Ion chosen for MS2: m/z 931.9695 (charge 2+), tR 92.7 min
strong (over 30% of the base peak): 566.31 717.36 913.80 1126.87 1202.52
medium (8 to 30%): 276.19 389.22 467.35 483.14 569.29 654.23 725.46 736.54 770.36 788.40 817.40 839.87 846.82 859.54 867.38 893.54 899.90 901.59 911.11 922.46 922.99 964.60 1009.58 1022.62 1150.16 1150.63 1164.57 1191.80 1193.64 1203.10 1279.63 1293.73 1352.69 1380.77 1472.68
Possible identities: not identified
Observed mass: 1861.924 Da

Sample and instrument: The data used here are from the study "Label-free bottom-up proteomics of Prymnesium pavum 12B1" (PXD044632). In terms of species, the sample is from Prymnesium parvum. Proteolysis: trypsin. Acquisition details: instrument Orbitrap Fusion, fragmentation CID. The fragment scans are low resolution (about ±0.5 m/z).